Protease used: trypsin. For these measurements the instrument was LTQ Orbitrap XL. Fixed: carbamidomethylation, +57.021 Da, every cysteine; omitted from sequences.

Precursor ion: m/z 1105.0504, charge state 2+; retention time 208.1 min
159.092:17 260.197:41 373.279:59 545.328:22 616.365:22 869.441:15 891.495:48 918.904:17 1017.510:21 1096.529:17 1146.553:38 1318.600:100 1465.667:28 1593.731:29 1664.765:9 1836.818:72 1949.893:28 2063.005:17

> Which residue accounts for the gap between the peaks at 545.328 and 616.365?
The gap equals 71.037 and corresponds to alanine (A), which has a residue mass of 71.037.

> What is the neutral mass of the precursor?
2208.086 Da. Working: subtract the proton mass 1.00728 from the m/z, then multiply by 2.

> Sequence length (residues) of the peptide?
It has 19 residues.

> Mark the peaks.
- imm W, 159.092
- y2, 260.197
- y3, 373.279
- y5, 545.328
- y6, 616.365
- y15++, 869.441
- y8, 891.495
- b16++, 918.904
- b8, 1017.510
- parent-NH3++, 1096.529
- b9, 1146.553
- b11, 1318.600
- b12, 1465.667
- b13, 1593.731
- b14, 1664.765
- b16, 1836.818
- b17, 1949.893

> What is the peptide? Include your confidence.
  GVWEFRLEEGDFQAGDLIK | 99%